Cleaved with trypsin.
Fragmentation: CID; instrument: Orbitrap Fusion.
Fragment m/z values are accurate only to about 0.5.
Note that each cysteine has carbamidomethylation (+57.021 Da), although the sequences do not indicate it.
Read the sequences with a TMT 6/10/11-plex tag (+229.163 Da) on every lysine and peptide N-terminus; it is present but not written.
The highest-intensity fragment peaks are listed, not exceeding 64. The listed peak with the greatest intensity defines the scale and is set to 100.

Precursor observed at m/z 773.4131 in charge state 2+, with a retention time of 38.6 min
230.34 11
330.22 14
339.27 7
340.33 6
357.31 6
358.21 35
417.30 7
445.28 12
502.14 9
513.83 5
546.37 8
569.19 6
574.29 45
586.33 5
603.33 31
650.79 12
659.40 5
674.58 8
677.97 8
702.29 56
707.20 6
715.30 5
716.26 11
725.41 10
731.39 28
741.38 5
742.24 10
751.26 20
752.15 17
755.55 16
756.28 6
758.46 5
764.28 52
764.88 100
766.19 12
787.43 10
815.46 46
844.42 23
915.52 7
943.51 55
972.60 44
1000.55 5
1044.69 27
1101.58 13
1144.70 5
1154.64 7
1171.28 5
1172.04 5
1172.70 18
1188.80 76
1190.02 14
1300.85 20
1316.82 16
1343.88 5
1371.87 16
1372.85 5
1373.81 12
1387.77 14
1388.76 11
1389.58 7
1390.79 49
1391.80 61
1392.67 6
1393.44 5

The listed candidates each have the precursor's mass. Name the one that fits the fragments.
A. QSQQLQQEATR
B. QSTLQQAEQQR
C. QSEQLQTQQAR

C. b and y ions matched: 5 for A, 10 for B and 17 for C.

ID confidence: 99%
Labelled peaks:
parent-H2O++ 764.88
y10+ 1188.80
b4+ 702.29
b6+ 943.51
b5+ 815.46
b3+ 574.29
y8+ 972.60
b1+ 358.21
y5+ 603.33
y6+ 731.39
b7+ 1044.69
y7+ 844.42
b9+ 1300.85
b8+ 1172.70
b10+ 1371.87
a1+ 330.22
y9+ 1101.58
b2+ 445.28
a5+ 787.43
y4+ 502.14
a3+ 546.37
b8-H2O+ 1154.64
a2+ 417.30
a6+ 915.52
b10+ M+1 1372.85
a8+ 1144.70
y5-NH3+ 586.33